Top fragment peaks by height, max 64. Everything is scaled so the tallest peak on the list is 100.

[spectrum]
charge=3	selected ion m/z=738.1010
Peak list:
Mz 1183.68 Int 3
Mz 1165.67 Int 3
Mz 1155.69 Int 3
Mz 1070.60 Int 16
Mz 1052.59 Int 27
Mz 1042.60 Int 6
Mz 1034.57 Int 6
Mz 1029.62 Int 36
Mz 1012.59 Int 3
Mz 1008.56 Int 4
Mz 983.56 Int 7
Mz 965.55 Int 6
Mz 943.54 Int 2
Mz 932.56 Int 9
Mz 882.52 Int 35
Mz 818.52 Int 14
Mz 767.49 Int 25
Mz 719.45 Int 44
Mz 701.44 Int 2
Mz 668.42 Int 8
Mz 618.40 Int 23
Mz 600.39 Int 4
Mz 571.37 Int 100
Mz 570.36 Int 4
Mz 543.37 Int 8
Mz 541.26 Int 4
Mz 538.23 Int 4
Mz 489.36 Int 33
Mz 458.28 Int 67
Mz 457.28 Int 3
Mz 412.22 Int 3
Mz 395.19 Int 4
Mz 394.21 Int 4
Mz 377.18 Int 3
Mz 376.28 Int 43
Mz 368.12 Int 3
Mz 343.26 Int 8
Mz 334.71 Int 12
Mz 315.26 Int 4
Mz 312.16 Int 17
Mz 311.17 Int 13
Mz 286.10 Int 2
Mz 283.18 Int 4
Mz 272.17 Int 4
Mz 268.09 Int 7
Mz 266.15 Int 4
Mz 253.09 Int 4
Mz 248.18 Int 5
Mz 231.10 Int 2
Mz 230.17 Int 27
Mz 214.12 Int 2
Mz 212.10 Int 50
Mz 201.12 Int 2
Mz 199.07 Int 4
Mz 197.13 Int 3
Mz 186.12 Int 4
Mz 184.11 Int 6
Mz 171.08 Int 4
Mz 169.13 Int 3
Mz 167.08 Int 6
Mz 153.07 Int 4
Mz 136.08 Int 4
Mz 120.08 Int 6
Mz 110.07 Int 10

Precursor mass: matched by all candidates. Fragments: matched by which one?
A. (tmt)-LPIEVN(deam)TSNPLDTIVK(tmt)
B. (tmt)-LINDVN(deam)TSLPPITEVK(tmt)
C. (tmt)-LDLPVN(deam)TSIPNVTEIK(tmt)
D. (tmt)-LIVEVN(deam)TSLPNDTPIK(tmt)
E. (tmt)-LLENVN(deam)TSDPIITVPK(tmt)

Option: C; peptide: (tmt)-LDLPVN(deam)TSIPNVTEIK(tmt). b and y ions matched to peaks: 2 for A, 6 for B, 16 for C, 3 for D and 2 for E.

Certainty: near certain
Peak assignments: 376.28 is y1 | 489.36 is y2 | 618.40 is y3 | 719.45 is y4 | 818.52 is y5 | 932.56 is y6 | 1029.62 is y7 | 343.26 is b1 | 458.28 is b2 | 571.37 is b3 | 668.42 is b4 | 767.49 is b5 | 882.52 is b6 | 983.56 is b7 | 1070.60 is b8 | 1183.68 is b9 | 600.39 is y3-H2O | 701.44 is y4-H2O | 1012.59 is y7-NH3 | 965.55 is b7-H2O | 1052.59 is b8-H2O | 1165.67 is b9-H2O | 315.26 is a1 | 543.37 is a3 | 1042.60 is a8 | 1155.69 is a9 | 169.13 is internal-PV-CO | 184.11 is internal-PN-CO | 186.12 is internal-NV-CO | 197.13 is internal-PV | 201.12 is internal-SI | 212.10 is internal-PN | 214.12 is internal-NV | 231.10 is internal-TE | 311.17 is internal-PNV | 312.16 is internal-PVN(deam) | 412.22 is internal-SIPN | 541.26 is internal-PNVTE | 230.17 is intact tag